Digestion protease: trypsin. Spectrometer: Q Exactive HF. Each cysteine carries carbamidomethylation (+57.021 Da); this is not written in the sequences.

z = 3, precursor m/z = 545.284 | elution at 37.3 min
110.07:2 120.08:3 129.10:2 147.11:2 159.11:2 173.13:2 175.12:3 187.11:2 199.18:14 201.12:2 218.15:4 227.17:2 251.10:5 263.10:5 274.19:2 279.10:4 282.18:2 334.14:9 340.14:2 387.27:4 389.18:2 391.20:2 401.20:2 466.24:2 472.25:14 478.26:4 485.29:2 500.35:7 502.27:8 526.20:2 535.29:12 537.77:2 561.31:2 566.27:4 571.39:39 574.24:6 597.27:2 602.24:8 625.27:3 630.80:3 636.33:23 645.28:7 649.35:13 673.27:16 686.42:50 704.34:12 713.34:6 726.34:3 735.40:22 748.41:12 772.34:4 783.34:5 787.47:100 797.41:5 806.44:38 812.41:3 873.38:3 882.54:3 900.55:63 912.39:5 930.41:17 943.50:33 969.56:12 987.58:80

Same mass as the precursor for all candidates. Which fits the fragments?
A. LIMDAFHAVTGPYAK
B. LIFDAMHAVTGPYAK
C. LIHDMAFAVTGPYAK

B - LIFDAMHAVTGPYAK.

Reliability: secure
Peaks accounted for: 147.11 -> y1, 218.15 -> y2, 478.26 -> y4, 535.29 -> y5, 636.33 -> y6, 735.40 -> y7, 806.44 -> y8, 943.50 -> y9, 472.25 -> y9++, 537.77 -> y10++, 630.80 -> y12++, 704.34 -> y13++, 227.17 -> b2, 129.10 -> y1-H2O, 201.12 -> y2-NH3, 199.18 -> a2, 334.14 -> int(FDA), 340.14 -> int(AMH), 389.18 -> int(GPYA), 110.07 -> imm H, 120.08 -> imm F